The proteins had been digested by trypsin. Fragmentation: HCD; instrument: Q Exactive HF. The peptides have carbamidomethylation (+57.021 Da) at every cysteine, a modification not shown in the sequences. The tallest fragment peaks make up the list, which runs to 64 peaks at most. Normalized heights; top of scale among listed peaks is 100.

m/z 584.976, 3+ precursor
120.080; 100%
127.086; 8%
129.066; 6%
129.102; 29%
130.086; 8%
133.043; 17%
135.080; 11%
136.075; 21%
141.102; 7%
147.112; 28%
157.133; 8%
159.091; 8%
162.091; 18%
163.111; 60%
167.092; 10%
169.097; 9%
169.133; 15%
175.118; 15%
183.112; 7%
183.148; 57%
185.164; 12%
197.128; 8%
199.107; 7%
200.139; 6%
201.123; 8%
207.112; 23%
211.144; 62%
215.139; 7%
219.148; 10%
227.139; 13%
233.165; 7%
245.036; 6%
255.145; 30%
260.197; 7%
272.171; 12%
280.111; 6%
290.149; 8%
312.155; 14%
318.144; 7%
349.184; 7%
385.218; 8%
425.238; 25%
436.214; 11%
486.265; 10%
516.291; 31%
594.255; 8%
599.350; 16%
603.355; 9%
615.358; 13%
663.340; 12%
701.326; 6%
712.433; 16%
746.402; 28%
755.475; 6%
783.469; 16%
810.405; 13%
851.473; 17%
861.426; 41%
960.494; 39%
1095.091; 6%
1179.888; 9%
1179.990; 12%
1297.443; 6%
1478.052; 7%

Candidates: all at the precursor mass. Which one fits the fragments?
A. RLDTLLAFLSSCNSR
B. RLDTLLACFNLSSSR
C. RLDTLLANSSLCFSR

Answer: B
Series b and y, matched ions: 6 for A, 10 for B and 6 for C.

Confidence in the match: 99%
Peaks accounted for: immonium F at 120.080, immonium C(cam) at 133.043, b5 at 599.350, b6 at 712.433, b7 at 783.469, y1 at 175.118, y7 at 810.405, y6 at 663.340, y4 at 436.214, b4 at 486.265, b2-NH3^2 at 127.086, b3 at 385.218, y3 at 349.184, a7 at 755.475